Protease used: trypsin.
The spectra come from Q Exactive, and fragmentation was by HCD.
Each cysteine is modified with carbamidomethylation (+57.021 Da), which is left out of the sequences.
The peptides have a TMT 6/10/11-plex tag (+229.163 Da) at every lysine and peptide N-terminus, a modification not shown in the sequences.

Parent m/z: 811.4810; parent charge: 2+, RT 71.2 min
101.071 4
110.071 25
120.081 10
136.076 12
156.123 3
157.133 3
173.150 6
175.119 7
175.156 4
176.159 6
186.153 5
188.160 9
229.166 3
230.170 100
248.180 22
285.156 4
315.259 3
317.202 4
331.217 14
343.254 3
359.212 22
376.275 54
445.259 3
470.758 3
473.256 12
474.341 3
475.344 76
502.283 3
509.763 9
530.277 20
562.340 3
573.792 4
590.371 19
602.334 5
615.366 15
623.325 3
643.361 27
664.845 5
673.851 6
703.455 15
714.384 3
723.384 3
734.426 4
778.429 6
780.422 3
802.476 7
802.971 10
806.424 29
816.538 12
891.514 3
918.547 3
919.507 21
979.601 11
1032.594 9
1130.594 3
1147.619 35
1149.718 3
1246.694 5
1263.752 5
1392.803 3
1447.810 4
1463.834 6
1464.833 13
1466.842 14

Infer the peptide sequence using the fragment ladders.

Precursor (2+) at m/z 811.4810: neutral mass 1620.947 Da.

y series, read from the C-terminus, starting from water plus a proton (19.018):
y1 376.275: +357.257 = K(+229.16)
y2 475.344: +99.069 = V
y3 590.371: +115.027 = D
y4 703.455: +113.084 = L/I
y5 816.538: +113.083 = L/I
y6 979.601: +163.063 = Y
y8 1149.718: +170.117 = a gap consistent with A + V, or G + L/I
y9 1263.752: +114.034 = N
Going from the last y ion to the whole peptide (MH+): 358.20 = E with the terminal +229.16

Beginning at a proton (1.007), read the b ions from the N-terminus:
b1 359.212: +358.205 = E with the terminal +229.16
b2 473.256: +114.044 = N
b3 530.277: +57.021 = G
b4 643.361: +113.084 = L/I
b5 806.424: +163.063 = Y
b6 919.507: +113.083 = L/I
b7 1032.594: +113.087 = L/I
b8 1147.619: +115.025 = D
b9 1246.694: +99.075 = V
MH+ less water exceeds the last b ion by 357.25, corresponding to K(+229.16)

ENGLYLIDVK, calculated mass 1620.949 Da, is the peptide that was matched. The mass differences alone cannot distinguish L from I.

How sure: 0.99
Assigned peaks: Y immonium at 136.076; intact tag at 230.170; int NGL at 285.156; a1 at 331.217; b1 at 359.212; y1 at 376.275; a2 at 445.259; b2 at 473.256; y2 at 475.344; a3 at 502.283; b3 at 530.277; y3 at 590.371; a4 at 615.366; b4 at 643.361; y4 at 703.455; a5 at 778.429; p-H2O++ at 802.476; p-NH3++ at 802.971; b5 at 806.424; y5 at 816.538; a6 at 891.514; b6 at 919.507; y6 at 979.601; b7 at 1032.594; b8-NH3 at 1130.594; b8 at 1147.619; y8 at 1149.718; b9 at 1246.694; y9 at 1263.752